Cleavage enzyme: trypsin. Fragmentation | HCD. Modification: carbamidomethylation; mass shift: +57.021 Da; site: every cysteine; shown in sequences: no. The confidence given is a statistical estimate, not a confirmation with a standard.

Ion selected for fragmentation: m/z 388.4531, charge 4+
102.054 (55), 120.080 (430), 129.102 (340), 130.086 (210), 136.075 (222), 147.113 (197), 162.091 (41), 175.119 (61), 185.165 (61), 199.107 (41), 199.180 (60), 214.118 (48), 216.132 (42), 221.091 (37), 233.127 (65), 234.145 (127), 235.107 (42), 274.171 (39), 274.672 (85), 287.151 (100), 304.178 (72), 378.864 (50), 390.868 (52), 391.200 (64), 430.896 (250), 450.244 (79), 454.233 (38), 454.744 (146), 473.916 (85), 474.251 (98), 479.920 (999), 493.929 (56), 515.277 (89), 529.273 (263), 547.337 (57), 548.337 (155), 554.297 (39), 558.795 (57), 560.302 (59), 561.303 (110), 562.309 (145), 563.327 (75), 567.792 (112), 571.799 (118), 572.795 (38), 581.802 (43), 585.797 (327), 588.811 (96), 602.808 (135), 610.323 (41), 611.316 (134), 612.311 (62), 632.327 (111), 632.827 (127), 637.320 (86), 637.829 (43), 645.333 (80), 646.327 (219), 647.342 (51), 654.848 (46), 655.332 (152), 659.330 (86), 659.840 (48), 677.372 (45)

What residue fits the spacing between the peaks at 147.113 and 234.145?
Difference 87.032, in line with serine (S) (residue mass 87.032).

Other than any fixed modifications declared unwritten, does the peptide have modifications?
Reportable modification: yes; acetylation on the N-terminus.

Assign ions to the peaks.
479.920	y11^3
120.080	imm(F)
129.102	y1-18
585.797	b9^2
430.896	y10^3
130.086	y1-17
147.113	y1
454.744	y7^2
234.145	y2
567.792	y9^2
659.330	b10^2
304.178	FR internal
233.127	a2
391.200	b9^3 M+1
102.054	imm(E)
390.868	b9^3
378.864	y9^3
216.132	y2-18
235.107	FS internal

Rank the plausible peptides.
[+42.0106]-AFRPELREEFSK (near certain, 99%)

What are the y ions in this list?
y1, y2, y7, y9, y10 and y11.

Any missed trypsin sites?
Missed cleavage count: 1; located after R7.

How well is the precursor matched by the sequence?
The theoretical m/z is 388.4545, which gives an error of -3.6 ppm.

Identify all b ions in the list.
b9 and b10.